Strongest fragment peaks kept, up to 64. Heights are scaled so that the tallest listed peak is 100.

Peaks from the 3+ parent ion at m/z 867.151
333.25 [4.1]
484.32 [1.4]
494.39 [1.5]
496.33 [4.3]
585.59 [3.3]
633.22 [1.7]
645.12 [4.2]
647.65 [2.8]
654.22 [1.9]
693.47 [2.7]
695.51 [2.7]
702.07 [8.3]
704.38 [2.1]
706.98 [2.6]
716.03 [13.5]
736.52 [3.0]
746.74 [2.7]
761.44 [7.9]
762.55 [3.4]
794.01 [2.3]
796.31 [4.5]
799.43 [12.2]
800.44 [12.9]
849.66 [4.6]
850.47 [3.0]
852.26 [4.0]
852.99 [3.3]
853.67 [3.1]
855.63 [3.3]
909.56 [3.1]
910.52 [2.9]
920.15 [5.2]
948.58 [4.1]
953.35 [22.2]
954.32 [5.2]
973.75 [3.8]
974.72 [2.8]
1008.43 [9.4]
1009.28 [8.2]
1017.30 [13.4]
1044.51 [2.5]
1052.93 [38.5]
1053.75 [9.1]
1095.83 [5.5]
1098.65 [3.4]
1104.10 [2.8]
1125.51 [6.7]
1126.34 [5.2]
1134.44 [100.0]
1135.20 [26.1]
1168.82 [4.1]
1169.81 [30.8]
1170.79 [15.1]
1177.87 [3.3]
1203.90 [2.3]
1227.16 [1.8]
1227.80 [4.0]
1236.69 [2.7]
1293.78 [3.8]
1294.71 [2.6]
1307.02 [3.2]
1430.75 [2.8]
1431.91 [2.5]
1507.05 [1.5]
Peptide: FK(cam)YAQSLNVNAHPVIVGPITFVK
Chance of being right: 65%
Precursor neutral mass: 2598.431 Da
Ion assignments:
333.25 [4.1] <b2>
484.32 [1.4] <?>
494.39 [1.5] <y4>
496.33 [4.3] <b3>
585.59 [3.3] <y11^2>
633.22 [1.7] <?>
645.12 [4.2] <?>
647.65 [2.8] <b11^2>
654.22 [1.9] <?>
693.47 [2.7] <?>
695.51 [2.7] <b5>
702.07 [8.3] <y20^3>
704.38 [2.1] <y6>
706.98 [2.6] <?>
716.03 [13.5] <b12^2>
736.52 [3.0] <?>
746.74 [2.7] <y14^2>
761.44 [7.9] <y7>
762.55 [3.4] <y7+i>
794.01 [2.3] <?>
796.31 [4.5] <?>
799.43 [12.2] <?>
800.44 [12.9] <?>
849.66 [4.6] <?>
850.47 [3.0] <?>
852.26 [4.0] <?>
852.99 [3.3] <y16^2>
853.67 [3.1] <?>
855.63 [3.3] <?>
909.56 [3.1] <y17^2>
910.52 [2.9] <?>
920.15 [5.2] <b16^2>
948.58 [4.1] <b17^2>
953.35 [22.2] <y18^2>
954.32 [5.2] <?>
973.75 [3.8] <y9>
974.72 [2.8] <y9+i>
1008.43 [9.4] <y19-18^2 or y19-17^2>
1009.28 [8.2] <?>
1017.30 [13.4] <y19^2>
1044.51 [2.5] <?>
1052.93 [38.5] <y20^2>
1053.75 [9.1] <?>
1095.83 [5.5] <?>
1098.65 [3.4] <?>
1104.10 [2.8] <b20^2>
1125.51 [6.7] <?>
1126.34 [5.2] <?>
1134.44 [100.0] <y21^2>
1135.20 [26.1] <?>
1168.82 [4.1] <?>
1169.81 [30.8] <y11>
1170.79 [15.1] <y11+i>
1177.87 [3.3] <b21^2>
1203.90 [2.3] <?>
1227.16 [1.8] <?>
1227.80 [4.0] <?>
1236.69 [2.7] <?>
1293.78 [3.8] <b11>
1294.71 [2.6] <b11+i>
1307.02 [3.2] <?>
1430.75 [2.8] <b12>
1431.91 [2.5] <b12+i>
1507.05 [1.5] <?>

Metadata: The specimen is from Staphylococcus aureus subsp. aureus str. Newman. The peptides come from proteins digested with trypsin. Fragment m/z values are accurate only to about 0.5.